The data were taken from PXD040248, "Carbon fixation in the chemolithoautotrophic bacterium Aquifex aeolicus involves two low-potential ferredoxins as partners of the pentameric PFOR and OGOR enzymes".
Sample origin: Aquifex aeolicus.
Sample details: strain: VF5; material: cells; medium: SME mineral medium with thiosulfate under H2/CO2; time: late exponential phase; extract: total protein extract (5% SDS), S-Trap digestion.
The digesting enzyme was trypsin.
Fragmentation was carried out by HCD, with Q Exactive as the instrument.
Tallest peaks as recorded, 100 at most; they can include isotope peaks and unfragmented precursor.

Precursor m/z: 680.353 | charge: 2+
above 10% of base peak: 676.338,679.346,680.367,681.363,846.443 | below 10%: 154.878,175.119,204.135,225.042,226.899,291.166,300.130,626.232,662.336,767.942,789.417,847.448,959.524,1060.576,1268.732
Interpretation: NGQTLGIGSGNVSR
Conf.: probable, 90%
Modified residues: none; Calculated monoisotopic mass: 1358.6902 Da; Cleavages seen: 6 of 13; Organism: Aquifex aeolicus; Measured neutral mass: 1358.691 Da
Fragment ions: 175.119 [y1], 300.130 [b3], 676.338 [y7], 789.417 [y8], 846.443 [y9], 847.448 [y9 isotope], 959.524 [y10], 1060.576 [y11]